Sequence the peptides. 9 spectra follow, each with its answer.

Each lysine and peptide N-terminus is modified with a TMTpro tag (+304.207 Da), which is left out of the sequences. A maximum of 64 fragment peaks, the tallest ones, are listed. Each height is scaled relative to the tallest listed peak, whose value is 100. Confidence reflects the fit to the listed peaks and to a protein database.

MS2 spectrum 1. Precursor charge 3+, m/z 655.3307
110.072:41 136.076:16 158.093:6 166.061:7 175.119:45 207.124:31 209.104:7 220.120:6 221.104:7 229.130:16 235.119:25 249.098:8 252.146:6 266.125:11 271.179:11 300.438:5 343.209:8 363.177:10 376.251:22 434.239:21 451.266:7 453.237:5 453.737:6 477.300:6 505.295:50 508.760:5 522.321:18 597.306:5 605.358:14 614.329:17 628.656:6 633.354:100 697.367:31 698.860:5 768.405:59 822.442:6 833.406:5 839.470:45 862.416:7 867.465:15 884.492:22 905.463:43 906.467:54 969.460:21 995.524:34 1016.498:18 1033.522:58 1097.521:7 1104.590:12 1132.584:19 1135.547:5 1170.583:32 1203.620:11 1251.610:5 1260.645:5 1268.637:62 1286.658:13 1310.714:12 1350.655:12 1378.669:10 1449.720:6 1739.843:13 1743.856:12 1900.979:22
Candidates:
1. AEQPHQHAM[Oxidation]YYLR, 99%
Modifications: oxidation on M9
Mass error: +0.4 ppm
Protein's organism: Homo sapiens
Neutral mass: 1962.970 Da
Order taken from the database: P4-H5, Y11-L12
Fragment matches: y1 = 175.12, y3 = 451.27, y4 = 614.33, y7 = 969.46, y8 = 1097.52, b1 = 376.25, b2 = 505.30, b3 = 633.35, b5 = 867.47, b5++ = 434.24, b6 = 995.52, b7 = 1132.58, b8 = 1203.62, b9 = 1350.66, y1-NH3 = 158.09, y2-NH3 = 271.18, y4-NH3 = 597.31, y5-CH4SO = 697.37, y6-CH4SO = 768.41, y7-CH4SO = 905.46, y8-CH4SO = 1033.52, y9-CH4SO = 1170.58, b9-CH4SO = 1286.66, b10-CH4SO = 1449.72, a2 = 477.30, a3 = 605.36, a5 = 839.47, a7 = 1104.59, int QPH = 363.18, Imm-H = 110.07, Imm-Y = 136.08

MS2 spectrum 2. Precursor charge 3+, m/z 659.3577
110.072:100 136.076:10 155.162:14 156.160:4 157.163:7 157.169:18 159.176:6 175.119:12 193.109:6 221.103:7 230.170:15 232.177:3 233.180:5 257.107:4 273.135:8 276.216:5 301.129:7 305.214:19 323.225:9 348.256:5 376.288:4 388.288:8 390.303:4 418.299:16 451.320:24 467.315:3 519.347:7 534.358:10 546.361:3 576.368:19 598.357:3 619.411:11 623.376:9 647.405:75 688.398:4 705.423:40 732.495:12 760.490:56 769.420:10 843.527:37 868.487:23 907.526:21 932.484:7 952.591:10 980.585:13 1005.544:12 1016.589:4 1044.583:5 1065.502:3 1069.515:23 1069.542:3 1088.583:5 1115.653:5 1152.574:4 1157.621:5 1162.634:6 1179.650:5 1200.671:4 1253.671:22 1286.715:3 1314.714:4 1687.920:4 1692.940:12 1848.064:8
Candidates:
1. LTGAIM[Oxidation]HYGNM[Oxidation]K, 99%
Modifications: oxidation on M6 and oxidation on M11
Mass error: -0.2 ppm
Protein's organism: Homo sapiens
Neutral mass: 1975.051 Da
Order taken from the database: G9-N10
Fragment matches: y1 = 451.32, y2 = 598.36, y4 = 769.42, y5 = 932.48, y6 = 1069.54, b1 = 418.30, b2 = 519.35, b3 = 576.37, b4 = 647.41, b5 = 760.49, b6 = 907.53, b7 = 1044.58, y2-CH4SO = 534.36, y4-CH4SO = 705.42, y5-CH4SO = 868.49, y6-CH4SO = 1005.54, y7-CH4SO = 1152.57, b6-CH4SO = 843.53, b7-CH4SO = 980.59, b9-CH4SO = 1200.67, b10-CH4SO = 1314.71, a1 = 390.30, a4 = 619.41, a5 = 732.50, a7 = 1016.59, int HY-CO = 273.14, int HY = 301.13, Imm-H = 110.07, Imm-Y = 136.08, intact tag = 305.21

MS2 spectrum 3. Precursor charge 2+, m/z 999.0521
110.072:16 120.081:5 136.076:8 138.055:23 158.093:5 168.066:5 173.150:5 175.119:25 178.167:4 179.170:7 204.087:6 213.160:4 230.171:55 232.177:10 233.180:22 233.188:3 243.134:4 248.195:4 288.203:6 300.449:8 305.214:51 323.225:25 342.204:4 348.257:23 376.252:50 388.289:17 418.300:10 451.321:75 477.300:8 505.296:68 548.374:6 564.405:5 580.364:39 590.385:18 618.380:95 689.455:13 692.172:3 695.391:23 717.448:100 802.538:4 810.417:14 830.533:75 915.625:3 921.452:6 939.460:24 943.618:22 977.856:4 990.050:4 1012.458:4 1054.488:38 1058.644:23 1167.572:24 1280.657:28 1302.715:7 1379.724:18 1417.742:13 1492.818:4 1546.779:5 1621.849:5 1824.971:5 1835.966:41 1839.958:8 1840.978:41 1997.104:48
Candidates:
1. AELVLIDEDDEK, 99%
Modifications: only the fixed ones
Mass error: +1.8 ppm
Neutral mass: 1996.090 Da
Order taken from the database: none
Fragment matches: y1 = 451.32, y2 = 580.36, y3 = 695.39, y4 = 810.42, y5 = 939.46, y6 = 1054.49, y7 = 1167.57, y8 = 1280.66, y9 = 1379.72, y10 = 1492.82, y11 = 1621.85, b1 = 376.25, b2 = 505.30, b3 = 618.38, b4 = 717.45, b5 = 830.53, b6 = 943.62, b7 = 1058.64, b9 = 1302.72, b10 = 1417.74, b11 = 1546.78, y5-H2O = 921.45, a1 = 348.26, a2 = 477.30, a3 = 590.39, a4 = 689.46, a5 = 802.54, a6 = 915.63, prec-H2O++ = 990.05, prec = 1997.10, int LV = 213.16, int EL = 243.13, int ELV = 342.20, intact tag = 305.21

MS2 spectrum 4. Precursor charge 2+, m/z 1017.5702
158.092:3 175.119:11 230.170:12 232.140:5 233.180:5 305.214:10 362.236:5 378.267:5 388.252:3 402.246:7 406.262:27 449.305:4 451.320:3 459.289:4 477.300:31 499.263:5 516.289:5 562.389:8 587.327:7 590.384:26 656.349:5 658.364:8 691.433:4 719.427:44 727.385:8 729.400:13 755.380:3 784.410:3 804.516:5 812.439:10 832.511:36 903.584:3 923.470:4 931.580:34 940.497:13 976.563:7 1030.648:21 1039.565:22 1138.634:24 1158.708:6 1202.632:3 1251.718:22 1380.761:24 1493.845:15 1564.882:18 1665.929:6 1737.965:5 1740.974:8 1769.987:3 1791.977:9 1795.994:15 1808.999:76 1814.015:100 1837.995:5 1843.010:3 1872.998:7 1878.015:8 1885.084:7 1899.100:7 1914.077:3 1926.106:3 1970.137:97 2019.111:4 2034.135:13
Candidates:
1. TAIEIVVQM[Oxidation]AAANGIGR, 99%
Modifications: oxidation on M9
Mass error: -0.3 ppm
Protein's organism: Homo sapiens
Neutral mass: 2033.126 Da
Order taken from the database: G14-I15
Fragment matches: y1 = 175.12, y2 = 232.14, y4 = 402.25, y5 = 516.29, y6 = 587.33, y7 = 658.36, y8 = 729.40, y12 = 1202.63, b1 = 406.26, b2 = 477.30, b3 = 590.38, b4 = 719.43, b5 = 832.51, b6 = 931.58, b7 = 1030.65, b8 = 1158.71, y1-NH3 = 158.09, y5-NH3 = 499.26, y9-CH4SO = 812.44, y10-CH4SO = 940.50, y11-CH4SO = 1039.57, y12-CH4SO = 1138.63, y13-CH4SO = 1251.72, y14-CH4SO = 1380.76, y15-CH4SO = 1493.85, y16-CH4SO = 1564.88, b2-H2O = 459.29, b16-NH3 = 1843.01, a1 = 378.27, a2 = 449.31, a3 = 562.39, a4 = 691.43, a5 = 804.52, a6 = 903.58, prec = 2034.14, intact tag = 305.21

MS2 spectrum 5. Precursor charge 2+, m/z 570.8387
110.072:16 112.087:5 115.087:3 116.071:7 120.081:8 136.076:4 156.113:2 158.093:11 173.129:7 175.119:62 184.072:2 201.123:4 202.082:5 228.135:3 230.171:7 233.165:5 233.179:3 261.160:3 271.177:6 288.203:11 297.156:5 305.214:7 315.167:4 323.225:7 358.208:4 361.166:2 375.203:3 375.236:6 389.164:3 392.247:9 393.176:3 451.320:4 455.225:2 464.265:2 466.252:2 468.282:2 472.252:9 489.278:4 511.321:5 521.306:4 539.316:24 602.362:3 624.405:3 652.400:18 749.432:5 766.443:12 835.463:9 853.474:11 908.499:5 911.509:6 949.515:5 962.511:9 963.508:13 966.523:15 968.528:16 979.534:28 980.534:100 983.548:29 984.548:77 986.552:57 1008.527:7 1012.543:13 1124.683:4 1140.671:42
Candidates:
1. SFINSIR, 99%
Modifications: only the fixed ones
Mass error: +0.4 ppm
Protein's organism: Homo sapiens
Neutral mass: 1139.663 Da
Order taken from the database: none
Fragment matches: y1 = 175.12, y2 = 288.20, y3 = 375.24, y4 = 489.28, y5 = 602.36, y6 = 749.43, b1 = 392.25, b2 = 539.32, b3 = 652.40, b4 = 766.44, b5 = 853.47, y1-NH3 = 158.09, y2-NH3 = 271.18, y3-NH3 = 358.21, y4-NH3 = 472.25, b2-H2O = 521.31, b5-H2O = 835.46, a2 = 511.32, a3 = 624.41, prec = 1140.67, int INS-H2O = 297.16, int INS = 315.17, int FIN = 375.20, Imm-R-NH3 = 112.09, Imm-F = 120.08, intact tag = 305.21

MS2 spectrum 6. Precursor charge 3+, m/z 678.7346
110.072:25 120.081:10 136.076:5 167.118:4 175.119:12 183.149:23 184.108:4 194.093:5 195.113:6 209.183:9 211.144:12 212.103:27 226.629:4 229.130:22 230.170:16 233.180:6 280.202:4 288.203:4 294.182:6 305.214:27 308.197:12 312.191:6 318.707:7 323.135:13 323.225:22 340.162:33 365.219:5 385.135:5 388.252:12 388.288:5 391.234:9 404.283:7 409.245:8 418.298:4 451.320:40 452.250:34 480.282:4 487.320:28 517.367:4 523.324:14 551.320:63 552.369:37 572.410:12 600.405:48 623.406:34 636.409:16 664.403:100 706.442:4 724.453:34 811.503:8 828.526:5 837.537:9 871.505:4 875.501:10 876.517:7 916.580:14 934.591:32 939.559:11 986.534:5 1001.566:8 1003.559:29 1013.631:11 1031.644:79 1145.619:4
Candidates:
1. M[Oxidation]VIPNQPPLTATK, 99%
Modifications: oxidation on M1
Mass error: -1.0 ppm
Protein's organism: Homo sapiens
Neutral mass: 2033.182 Da
Order taken from the database: P4-N5
Fragment matches: y1 = 451.32, y2 = 552.37, y3 = 623.41, y4 = 724.45, y5 = 837.54, y6 = 934.59, y7 = 1031.64, b1 = 452.25, b2 = 551.32, b3 = 664.40, b5 = 875.50, b6 = 1003.56, y4-H2O = 706.44, y6-H2O = 916.58, y7-H2O = 1013.63, b2-CH4SO = 487.32, b3-CH4SO = 600.41, b5-CH4SO = 811.50, b6-CH4SO = 939.56, b6-NH3 = 986.53, a2 = 523.32, a3 = 636.41, int PP-CO = 167.12, int IP-CO = 183.15, int PN-CO = 184.11, int PP = 195.11, int IP = 211.14, int PN = 212.10, int PLT-H2O = 294.18, int PPL = 308.20, int PLT = 312.19, int PNQ = 340.16, int PPLT = 409.25, int PPLTA = 480.28, intact tag = 305.21

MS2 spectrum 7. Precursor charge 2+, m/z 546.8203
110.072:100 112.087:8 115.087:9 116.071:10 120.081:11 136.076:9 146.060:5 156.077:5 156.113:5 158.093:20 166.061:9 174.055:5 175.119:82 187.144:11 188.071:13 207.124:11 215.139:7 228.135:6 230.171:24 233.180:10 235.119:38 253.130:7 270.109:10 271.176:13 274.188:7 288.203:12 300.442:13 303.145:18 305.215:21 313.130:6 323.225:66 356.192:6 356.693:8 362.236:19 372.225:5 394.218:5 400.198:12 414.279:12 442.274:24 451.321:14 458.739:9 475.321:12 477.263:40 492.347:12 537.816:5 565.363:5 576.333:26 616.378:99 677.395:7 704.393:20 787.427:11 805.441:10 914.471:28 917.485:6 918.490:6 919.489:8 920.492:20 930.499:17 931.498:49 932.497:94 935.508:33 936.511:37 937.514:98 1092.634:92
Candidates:
1. GDVQTIR, 98%
Modifications: only the fixed ones
Mass error: +0.1 ppm
Protein's organism: Homo sapiens
Neutral mass: 1091.626 Da
Order taken from the database: none
Fragment matches: y1 = 175.12, y2 = 288.20, y5 = 616.38, b1 = 362.24, b2 = 477.26, b3 = 576.33, b4 = 704.39, b5 = 805.44, y1-NH3 = 158.09, y2-NH3 = 271.18, y3-NH3 = 372.23, b5-H2O = 787.43, prec-H2O++ = 537.82, prec = 1092.63, Imm-R-NH3 = 112.09, intact tag = 305.22

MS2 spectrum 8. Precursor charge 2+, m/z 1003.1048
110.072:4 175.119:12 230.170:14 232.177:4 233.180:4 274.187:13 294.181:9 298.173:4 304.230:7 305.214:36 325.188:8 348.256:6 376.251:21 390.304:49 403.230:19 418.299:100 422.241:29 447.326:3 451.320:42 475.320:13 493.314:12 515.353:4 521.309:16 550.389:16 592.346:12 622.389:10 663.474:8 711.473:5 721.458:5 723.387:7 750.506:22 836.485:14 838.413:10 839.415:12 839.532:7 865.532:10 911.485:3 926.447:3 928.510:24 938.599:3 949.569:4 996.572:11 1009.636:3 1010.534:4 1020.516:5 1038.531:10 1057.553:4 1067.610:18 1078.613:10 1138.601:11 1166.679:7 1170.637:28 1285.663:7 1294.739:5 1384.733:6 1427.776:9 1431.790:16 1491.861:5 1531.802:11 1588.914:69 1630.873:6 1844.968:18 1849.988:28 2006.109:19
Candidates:
1. LPPVQVAMDSLVK, 99%
Modifications: only the fixed ones
Mass error: +0.6 ppm
Protein's organism: Homo sapiens
Neutral mass: 2004.195 Da
Order taken from the database: P3-V4
Fragment matches: y1 = 451.32, y2 = 550.39, y3 = 663.47, y4 = 750.51, y5 = 865.53, y6 = 996.57, y7 = 1067.61, y8 = 1166.68, y9 = 1294.74, b1 = 418.30, b2 = 515.35, b4 = 711.47, b5 = 839.53, b6 = 938.60, b7 = 1009.64, a1 = 390.30, int PPV = 294.18, int PVQ = 325.19, int PPVQ = 422.24, int PPVQV = 521.31, int PPVQVA = 592.35, intact tag = 305.21

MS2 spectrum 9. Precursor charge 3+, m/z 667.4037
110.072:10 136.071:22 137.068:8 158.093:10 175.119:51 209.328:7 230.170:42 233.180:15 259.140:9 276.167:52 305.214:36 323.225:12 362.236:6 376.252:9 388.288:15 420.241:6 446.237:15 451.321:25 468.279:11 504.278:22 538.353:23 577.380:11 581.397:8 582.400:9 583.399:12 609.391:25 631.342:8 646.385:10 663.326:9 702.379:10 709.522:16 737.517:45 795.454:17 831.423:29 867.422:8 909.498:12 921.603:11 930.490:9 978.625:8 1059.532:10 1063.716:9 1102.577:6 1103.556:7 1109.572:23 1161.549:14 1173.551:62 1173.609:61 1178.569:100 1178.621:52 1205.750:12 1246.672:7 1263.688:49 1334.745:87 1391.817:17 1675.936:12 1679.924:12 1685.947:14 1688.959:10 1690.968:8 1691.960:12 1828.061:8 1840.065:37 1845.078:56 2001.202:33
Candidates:
1. KPSGLNGEASK, 99%
Modifications: only the fixed ones
Mass error: +0.4 ppm
Protein's organism: Homo sapiens
Neutral mass: 1999.189 Da
Order taken from the database: P2-S3, G7-E8
Fragment matches: y1 = 451.32, y2 = 538.35, y3 = 609.39, y5 = 795.45, y6 = 909.50, y10 = 1263.69, b1 = 737.52, b3 = 921.60, b4 = 978.63, b6 = 1205.75, b8 = 1391.82, y10-NH3 = 1246.67, a1 = 709.52, intact tag = 305.21

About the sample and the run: The sample under study is from Homo sapiens. The digestion used trypsin. Mass spectrometer: Q Exactive HF-X. These are deconvoluted peaks, so an ion of higher charge, the precursor included, can appear at its 1+ m/z.